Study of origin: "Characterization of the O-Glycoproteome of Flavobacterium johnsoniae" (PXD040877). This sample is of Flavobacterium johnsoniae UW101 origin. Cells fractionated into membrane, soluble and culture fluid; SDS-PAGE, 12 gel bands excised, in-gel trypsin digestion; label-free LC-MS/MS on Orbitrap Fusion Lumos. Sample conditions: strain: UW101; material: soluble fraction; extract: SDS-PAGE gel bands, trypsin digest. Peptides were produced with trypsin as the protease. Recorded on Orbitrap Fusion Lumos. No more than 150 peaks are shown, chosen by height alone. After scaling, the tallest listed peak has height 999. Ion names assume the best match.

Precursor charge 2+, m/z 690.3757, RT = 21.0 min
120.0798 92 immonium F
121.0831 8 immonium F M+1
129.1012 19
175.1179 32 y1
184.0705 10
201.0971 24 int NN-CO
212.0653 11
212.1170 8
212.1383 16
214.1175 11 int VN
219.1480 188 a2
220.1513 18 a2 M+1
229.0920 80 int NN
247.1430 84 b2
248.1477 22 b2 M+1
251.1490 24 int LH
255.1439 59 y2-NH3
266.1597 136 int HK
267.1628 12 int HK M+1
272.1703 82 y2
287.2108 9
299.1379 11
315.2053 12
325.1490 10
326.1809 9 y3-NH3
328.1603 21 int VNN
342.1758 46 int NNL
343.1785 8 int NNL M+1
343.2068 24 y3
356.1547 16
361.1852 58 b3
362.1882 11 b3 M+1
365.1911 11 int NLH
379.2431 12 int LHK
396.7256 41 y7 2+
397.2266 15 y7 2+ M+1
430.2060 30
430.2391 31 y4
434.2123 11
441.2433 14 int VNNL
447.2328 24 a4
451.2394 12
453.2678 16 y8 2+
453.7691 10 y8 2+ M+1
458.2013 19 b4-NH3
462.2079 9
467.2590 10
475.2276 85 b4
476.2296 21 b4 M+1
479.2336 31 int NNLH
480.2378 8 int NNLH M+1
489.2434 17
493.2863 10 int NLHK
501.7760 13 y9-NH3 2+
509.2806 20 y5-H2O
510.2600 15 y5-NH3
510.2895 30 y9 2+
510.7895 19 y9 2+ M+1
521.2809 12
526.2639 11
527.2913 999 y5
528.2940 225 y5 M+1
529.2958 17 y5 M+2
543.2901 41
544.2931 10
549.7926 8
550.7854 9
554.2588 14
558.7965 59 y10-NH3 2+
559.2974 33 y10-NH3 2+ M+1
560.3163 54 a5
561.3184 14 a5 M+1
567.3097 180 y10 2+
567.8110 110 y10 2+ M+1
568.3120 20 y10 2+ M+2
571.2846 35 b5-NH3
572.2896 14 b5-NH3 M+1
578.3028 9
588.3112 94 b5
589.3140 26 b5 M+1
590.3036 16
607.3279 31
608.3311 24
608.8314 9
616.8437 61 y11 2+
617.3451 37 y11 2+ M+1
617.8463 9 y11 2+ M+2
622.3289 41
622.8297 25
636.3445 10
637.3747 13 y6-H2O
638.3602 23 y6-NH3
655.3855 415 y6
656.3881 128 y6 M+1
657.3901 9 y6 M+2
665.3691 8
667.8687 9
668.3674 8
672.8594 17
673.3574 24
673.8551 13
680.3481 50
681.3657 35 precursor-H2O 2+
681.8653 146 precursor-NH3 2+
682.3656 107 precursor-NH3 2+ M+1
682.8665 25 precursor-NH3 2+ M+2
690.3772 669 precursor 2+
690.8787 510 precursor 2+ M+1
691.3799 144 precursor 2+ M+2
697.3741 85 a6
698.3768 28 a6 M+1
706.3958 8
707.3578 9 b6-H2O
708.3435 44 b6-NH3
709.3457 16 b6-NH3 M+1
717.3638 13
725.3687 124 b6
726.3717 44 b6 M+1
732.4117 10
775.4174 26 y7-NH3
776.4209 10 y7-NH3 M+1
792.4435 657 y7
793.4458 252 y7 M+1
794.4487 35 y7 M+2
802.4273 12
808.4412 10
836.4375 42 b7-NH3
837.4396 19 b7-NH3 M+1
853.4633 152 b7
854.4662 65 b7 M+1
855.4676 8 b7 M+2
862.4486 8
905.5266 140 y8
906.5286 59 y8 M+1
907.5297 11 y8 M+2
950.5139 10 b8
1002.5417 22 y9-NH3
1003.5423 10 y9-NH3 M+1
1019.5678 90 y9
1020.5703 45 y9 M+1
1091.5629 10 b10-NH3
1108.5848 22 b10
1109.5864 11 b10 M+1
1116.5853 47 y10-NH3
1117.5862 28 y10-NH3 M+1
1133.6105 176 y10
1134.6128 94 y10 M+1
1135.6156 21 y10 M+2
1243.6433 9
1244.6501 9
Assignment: FVNNLHKPSAPR (confidence 0.99)
Modified residues: none | Molecular formula: C62H98N20O16 | Monoisotopic mass: 1378.7470 Da | Precursor mass error: -7.3 ppm | From protein: Aminopeptidase N-like protein peptidase family M1 (Fjoh_4868, A5FA98) | Protein positions: 93-104